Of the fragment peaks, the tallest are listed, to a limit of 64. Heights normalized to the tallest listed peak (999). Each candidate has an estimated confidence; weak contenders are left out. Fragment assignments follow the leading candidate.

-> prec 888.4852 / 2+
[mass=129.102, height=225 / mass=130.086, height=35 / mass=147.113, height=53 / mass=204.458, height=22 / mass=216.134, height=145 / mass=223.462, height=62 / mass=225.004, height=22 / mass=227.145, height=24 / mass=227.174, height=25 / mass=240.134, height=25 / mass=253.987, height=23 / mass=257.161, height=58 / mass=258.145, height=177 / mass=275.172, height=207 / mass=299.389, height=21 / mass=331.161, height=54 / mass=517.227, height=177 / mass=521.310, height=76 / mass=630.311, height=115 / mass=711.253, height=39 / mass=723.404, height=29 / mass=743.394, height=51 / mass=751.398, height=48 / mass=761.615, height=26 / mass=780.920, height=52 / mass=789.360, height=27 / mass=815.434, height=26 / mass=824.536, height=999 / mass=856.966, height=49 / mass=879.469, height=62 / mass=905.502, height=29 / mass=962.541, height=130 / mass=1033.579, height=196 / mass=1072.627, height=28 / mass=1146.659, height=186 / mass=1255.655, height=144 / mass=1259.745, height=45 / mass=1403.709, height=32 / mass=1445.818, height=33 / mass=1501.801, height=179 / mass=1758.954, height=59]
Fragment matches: [(129.102, "y1-H2O"), (130.086, "y1-NH3"), (147.113, "y1"), (216.134, "b2"), (227.174, "internal-LI"), (257.161, "y2-H2O"), (258.145, "y2-NH3"), (275.172, "y2"), (331.161, "b3"), (517.227, "b5"), (521.310, "y4"), (630.311, "b6"), (723.404, "y13(2+)"), (743.394, "b7"), (751.398, "b14(2+)"), (780.920, "y14(2+)"), (815.434, "b15(2+)"), (962.541, "y8"), (1033.579, "y9"), (1146.659, "y10"), (1255.655, "b12"), (1259.745, "y11"), (1445.818, "y13"), (1501.801, "b14")]
Leading candidate: SKDADLIAGRLDFVQK [very strong, 99%]
Elemental formula: C78H130N22O25
Error: -1.1 ppm
Share of listed intensity explained: 61%
Bond coverage: 9 of 15
Source protein: ABC efflux transporter, ATP-binding protein, Drug Exporter-1 (DrugE1) Family (NVIE_025090, A0A060HMQ6)
Taxon: Nitrososphaera viennensis

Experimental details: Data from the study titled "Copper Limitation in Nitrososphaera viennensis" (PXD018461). organism=Nitrososphaera viennensis EN76. Proteins were digested with trypsin. Acquisition instrument: Q Exactive Plus. Charge deconvolution was applied to those fragments whose charge was readable.